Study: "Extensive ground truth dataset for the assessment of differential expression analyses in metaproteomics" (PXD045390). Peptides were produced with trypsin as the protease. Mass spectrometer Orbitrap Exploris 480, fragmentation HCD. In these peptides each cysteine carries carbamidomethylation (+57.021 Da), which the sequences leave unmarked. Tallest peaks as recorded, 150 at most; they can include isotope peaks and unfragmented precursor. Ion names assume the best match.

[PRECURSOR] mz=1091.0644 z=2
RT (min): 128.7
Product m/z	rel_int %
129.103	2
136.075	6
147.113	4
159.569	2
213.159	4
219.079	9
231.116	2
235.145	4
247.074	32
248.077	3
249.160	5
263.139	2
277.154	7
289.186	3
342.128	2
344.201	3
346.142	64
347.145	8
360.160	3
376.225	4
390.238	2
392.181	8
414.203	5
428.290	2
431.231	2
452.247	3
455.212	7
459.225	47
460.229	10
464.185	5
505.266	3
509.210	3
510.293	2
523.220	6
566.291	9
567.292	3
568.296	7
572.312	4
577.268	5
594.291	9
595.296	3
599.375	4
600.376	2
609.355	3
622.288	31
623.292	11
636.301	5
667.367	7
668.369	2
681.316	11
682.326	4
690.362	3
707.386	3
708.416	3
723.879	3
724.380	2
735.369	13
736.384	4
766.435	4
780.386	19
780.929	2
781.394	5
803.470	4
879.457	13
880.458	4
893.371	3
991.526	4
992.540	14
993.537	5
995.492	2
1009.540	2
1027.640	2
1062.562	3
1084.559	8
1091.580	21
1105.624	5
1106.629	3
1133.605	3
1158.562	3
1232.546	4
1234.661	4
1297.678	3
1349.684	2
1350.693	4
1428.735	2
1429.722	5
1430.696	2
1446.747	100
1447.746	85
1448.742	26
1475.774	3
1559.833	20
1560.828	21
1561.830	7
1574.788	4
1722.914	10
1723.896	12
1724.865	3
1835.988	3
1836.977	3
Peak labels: y1 at 147.11 | y3 at 289.19 | y4 at 452.25 | y5 at 566.29 | y6 at 681.32 | y7 at 780.39 | y8 at 879.46 | y9 at 992.54 | y10 at 1105.62 | y11 at 1234.66 | y12 at 1349.68 | y13 at 1446.75 | y13^2 at 723.88 | y14 at 1559.83 | y15 at 1722.91 | y16 at 1835.99 | b2 at 247.07 | b3 at 346.14 | b4 at 459.23 | b5 at 622.29 | b6 at 735.37 | y1-H2O at 129.10 | y13-H2O at 1428.74 | y13-NH3 at 1429.72 | a2 at 219.08 | a4 at 431.23 | a5 at 594.29 | internal VL at 213.16 | internal MV at 231.12 | internal LY-CO at 249.16 | internal LY at 277.15 | internal PDE at 342.13 | internal MVL at 344.20 | internal VLY at 376.23 | internal LYL at 390.24 | internal LPDE at 455.21 | internal PDEIL at 568.30 | internal PDEILV at 667.37 | immonium Y at 136.08 | b2+i at 248.08 | b3+i at 347.15 | b4+i at 460.23 | y5+i at 567.29 | a5+i at 595.30 | b5+i at 623.29 | internal PDEILV+i at 668.37 | y6+i at 682.33 | y13^2+i at 724.38 | y7+i at 781.39 | y8+i at 880.46 | y9+i at 993.54 | y10+i at 1106.63 | y12+i at 1350.69 | y13+i at 1447.75 | y13+2i at 1448.74 | y14+i at 1560.83 | y14+2i at 1561.83 | y16+i at 1836.98
Best candidate: DMVLYLPDEILVVDNYAAK (confidence 99%)
Modified residues: none; Molecular formula: C100H157N21O31S; Theoretical neutral mass: 2180.1075 Da; Precursor mass error: +3.1 ppm; Order not fixed by the main ion series: D1-M2